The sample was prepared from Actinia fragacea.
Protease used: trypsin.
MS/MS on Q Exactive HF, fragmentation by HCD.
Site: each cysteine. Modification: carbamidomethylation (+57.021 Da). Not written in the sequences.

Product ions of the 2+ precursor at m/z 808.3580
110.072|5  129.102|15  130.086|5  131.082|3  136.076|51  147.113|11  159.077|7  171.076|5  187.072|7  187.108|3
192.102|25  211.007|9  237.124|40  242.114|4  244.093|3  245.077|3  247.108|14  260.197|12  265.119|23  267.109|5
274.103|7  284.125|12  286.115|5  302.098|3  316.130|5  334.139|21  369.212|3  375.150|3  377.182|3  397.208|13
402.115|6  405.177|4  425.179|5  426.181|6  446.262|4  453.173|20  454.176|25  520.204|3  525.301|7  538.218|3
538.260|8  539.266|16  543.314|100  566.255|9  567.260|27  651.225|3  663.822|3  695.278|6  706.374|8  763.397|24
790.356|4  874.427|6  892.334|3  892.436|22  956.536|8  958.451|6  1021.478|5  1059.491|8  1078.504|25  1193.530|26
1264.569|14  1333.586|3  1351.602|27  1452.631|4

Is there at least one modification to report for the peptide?
Nope.

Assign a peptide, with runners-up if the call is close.
YTSADGEEGYPGELK
Confidence: 0.99

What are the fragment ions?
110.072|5 [unknown]  129.102|15 [y1-H2O]  130.086|5 [y1-NH3]  131.082|3 [SA-CO internal]  136.076|51 [imm. Y]  147.113|11 [y1]  159.077|7 [SA internal]  171.076|5 [unknown]  187.072|7 [AD internal]  187.108|3 [unknown]
192.102|25 [unknown]  211.007|9 [unknown]  237.124|40 [a2]  242.114|4 [unknown]  244.093|3 [ADG internal]  245.077|3 [unknown]  247.108|14 [b2-H2O]  260.197|12 [y2]  265.119|23 [b2]  267.109|5 [unknown]
274.103|7 [SAD internal]  284.125|12 [PGE internal]  286.115|5 [unknown]  302.098|3 [DGE internal]  316.130|5 [unknown]  334.139|21 [b3-H2O]  369.212|3 [unknown]  375.150|3 [TSAD internal]  377.182|3 [unknown]  397.208|13 [PGEL internal]
402.115|6 [unknown]  405.177|4 [b4-H2O]  425.179|5 [unknown]  426.181|6 [unknown]  446.262|4 [y4]  453.173|20 [unknown]  454.176|25 [unknown]  520.204|3 [b5-H2O]  525.301|7 [y5-H2O]  538.218|3 [b5]
538.260|8 [unknown]  539.266|16 [unknown]  543.314|100 [y5]  566.255|9 [unknown]  567.260|27 [unknown]  651.225|3 [unknown]  663.822|3 [unknown]  695.278|6 [unknown]  706.374|8 [y6]  763.397|24 [y7]
790.356|4 [unknown]  874.427|6 [y8-H2O]  892.334|3 [b9-H2O]  892.436|22 [y8]  956.536|8 [unknown]  958.451|6 [unknown]  1021.478|5 [y9]  1059.491|8 [unknown]  1078.504|25 [y10]  1193.530|26 [y11]
1264.569|14 [y12]  1333.586|3 [y13-H2O]  1351.602|27 [y13]  1452.631|4 [unknown]

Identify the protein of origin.
Aldose 1-epimerase (LOC116296960, A0A6P8I8F7, Actinia tenebrosa), residues 131 to 145.